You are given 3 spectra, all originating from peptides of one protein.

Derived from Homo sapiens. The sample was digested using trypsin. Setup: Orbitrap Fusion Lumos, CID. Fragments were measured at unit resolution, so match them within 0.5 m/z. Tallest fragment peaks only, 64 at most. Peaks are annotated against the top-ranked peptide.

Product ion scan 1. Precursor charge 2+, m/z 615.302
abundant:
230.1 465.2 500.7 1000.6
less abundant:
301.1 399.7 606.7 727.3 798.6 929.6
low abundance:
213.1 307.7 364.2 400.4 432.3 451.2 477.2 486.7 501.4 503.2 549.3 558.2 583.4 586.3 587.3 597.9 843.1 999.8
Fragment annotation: 230.1 (y2 +PN) | 301.1 (y3 +A) | 432.3 (y4 +M) | 503.2 (y5 +A) | 727.3 (b4) | 364.2 (b4(2+)) | 798.6 (b5 +A) | 399.7 (b5(2+)) | 929.6 (b6 +M) | 465.2 (b6(2+)) | 1000.6 (b7 +A) | 500.7 (b7(2+)) | 549.3 (b8(2+) +P) | 213.1 (y2-NH3) | 586.3 (a3)
Rank 1: [TMT6plex]-SC[Carbamidomethyl]HLAMAPN
Confidence: 0.99
Also possible: none

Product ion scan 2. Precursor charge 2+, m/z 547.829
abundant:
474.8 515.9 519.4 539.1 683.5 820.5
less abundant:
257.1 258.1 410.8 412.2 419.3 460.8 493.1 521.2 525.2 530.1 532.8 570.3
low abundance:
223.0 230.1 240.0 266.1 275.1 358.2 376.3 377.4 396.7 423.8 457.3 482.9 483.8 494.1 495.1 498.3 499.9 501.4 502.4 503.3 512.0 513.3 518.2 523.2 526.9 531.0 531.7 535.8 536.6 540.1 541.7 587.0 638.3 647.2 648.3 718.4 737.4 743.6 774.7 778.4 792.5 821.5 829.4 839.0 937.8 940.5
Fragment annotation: 275.1 (y2 +QQ) | 412.2 (y3 +H) | 525.2 (y4 +L) | 638.3 (y5 +L) | 737.4 (y6 +V) | 358.2 (b1 +[TMT6plex]-Q) | 457.3 (b2 +V) | 570.3 (b3 +L) | 683.5 (b4 +L) | 820.5 (b5 +H) | 410.8 (b5(2+)) | 474.8 (b6(2+) +Q) | 257.1 (y2-H2O) | 792.5 (a5) | 539.1 (prec-H2O(2+)) | 821.5 (b5 M+1)
Rank 1: [TMT6plex]-QVLLHQQ
Confidence: 0.99
Also possible: none

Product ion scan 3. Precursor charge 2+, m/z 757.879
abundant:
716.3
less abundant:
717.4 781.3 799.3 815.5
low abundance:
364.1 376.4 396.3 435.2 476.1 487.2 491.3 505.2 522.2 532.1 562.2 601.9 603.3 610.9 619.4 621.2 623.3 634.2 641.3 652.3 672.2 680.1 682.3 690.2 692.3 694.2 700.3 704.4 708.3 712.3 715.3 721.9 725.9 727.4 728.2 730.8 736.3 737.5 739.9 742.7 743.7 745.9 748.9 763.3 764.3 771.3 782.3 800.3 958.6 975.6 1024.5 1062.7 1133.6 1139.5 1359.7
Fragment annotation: 376.4 (y1 +K[TMT6plex]) | 491.3 (y2 +D) | 619.4 (y4 +GA) | 716.3 (y5 +P) | 815.5 (y6 +V) | 975.6 (y7 +C[Carbamidomethyl]) | 1062.7 (y8 +S) | 610.9 (y10(2+) +SA) | 700.3 (b6) | 799.3 (b7 +V) | 1024.5 (b10 +PGA) | 682.3 (b6-H2O) | 781.3 (b7-H2O) | 771.3 (a7) | 748.9 (prec-H2O(2+)) | 717.4 (y5 M+1) | 782.3 (b7-H2O M+1) | 800.3 (b7 M+1)
Rank 1: FFSASC[Carbamidomethyl]VPGADK[TMT6plex]
Confidence: 0.99
Also possible: none

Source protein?
Lactotransferrin (LTF, P02788).

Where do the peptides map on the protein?
FFSASCVPGADK (171-182), SCHLAMAPN (607-615), QVLLHQQ (630-636).

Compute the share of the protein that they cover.
28 of 710 residues; coverage 4%.